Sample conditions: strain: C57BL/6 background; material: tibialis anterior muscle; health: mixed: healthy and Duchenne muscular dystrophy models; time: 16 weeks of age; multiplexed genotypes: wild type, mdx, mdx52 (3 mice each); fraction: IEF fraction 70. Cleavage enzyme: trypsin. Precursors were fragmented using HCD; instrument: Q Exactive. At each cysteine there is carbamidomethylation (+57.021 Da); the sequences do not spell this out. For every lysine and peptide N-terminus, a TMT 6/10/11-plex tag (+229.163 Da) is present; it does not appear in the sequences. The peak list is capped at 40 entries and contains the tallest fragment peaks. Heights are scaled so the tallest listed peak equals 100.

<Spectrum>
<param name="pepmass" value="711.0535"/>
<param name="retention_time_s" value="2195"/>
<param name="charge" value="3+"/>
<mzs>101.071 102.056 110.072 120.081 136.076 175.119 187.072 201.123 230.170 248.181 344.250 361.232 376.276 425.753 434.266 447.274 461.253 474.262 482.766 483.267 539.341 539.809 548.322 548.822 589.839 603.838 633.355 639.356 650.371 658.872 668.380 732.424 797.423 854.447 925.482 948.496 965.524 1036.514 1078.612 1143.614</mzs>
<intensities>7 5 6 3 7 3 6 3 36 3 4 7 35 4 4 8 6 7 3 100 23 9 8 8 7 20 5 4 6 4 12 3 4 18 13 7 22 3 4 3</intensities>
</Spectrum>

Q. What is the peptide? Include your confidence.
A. RYTVTDLQAGEEYK
ID confidence: firm

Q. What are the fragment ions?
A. immonium Q (101.071), immonium E (102.056), immonium Y (136.076), GE internal (187.072), TV internal (201.123), tag ion (230.170), y1 (376.276), b5^2+ (425.753), b6-18^2+ (474.262), b6^2+ (483.267), y2 (539.341), b7^2+ (539.809), b8^2+ (603.838), b3-17 (633.355), b9^2+ (639.356), y3-18 (650.371), y3 (668.380), b4-17 (732.424), y4 (797.423), y5 (854.447), y6 (925.482), b6-17 (948.496), b6 (965.524), y7-17 (1036.514), b7 (1078.612)

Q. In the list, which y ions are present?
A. y1, y2, y3, y4, y5 and y6.